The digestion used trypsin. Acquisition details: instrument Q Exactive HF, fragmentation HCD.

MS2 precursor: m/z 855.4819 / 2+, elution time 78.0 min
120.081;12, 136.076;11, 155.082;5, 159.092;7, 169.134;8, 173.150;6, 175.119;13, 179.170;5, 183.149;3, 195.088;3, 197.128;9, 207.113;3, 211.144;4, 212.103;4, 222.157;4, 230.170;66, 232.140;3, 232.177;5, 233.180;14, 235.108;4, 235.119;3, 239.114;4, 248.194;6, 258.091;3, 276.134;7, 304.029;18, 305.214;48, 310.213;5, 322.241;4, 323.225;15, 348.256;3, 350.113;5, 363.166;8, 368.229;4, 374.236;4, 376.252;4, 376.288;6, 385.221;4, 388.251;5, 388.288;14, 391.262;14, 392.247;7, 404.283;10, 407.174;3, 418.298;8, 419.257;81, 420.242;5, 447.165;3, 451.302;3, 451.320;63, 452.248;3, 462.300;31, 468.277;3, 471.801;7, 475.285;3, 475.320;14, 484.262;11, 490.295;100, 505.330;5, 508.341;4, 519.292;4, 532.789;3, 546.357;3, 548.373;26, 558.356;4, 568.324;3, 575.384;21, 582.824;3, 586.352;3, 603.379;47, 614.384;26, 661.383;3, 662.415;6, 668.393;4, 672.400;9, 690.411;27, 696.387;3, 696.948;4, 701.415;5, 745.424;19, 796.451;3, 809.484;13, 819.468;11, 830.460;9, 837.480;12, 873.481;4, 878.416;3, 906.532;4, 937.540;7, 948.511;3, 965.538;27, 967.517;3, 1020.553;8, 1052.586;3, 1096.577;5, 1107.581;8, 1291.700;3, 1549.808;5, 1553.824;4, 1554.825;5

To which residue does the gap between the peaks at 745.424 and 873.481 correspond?
gap=128.057; residue=glutamine (Q); residue mass=128.059

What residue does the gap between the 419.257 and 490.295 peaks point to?
Gap 71.038: alanine (A), residue mass 71.037.

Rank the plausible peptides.
(tmtpro)-NAISFQMYK(tmtpro)
Certainty: secure

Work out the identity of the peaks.
120.081,imm. F
136.076,imm. Y
207.113,int. SF-CO
235.108,int. SF
276.134,int. FQ
305.214,intact tag
363.166,int. SFQ
391.262,a1+
407.174,int. FQM
419.257,b1+
451.320,y1+
462.300,a2+
490.295,b2+
575.384,a3+
586.352,b3-NH3+
603.379,b3+
614.384,y2+
662.415,a4+
672.400,b4-H2O+
690.411,b4+
745.424,y3+
809.484,a5+
819.468,b5-H2O+
837.480,b5+
873.481,y4+
937.540,a6+
948.511,b6-NH3+
965.538,b6+
1020.553,y5+
1096.577,b7+
1107.581,y6+
1291.700,y8+

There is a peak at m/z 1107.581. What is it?
Ion y6+ is the peak at m/z 1107.581: the last 6 residues (SFQMYK), charge 1+.

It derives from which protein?
Enoyl-CoA delta isomerase 2 (Eci3, A0A0G2K277), residues 124 to 132 (other genes whose proteins hold it: 1).

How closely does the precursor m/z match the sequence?
m/z (calc) = 855.4807; error = +1.5 ppm.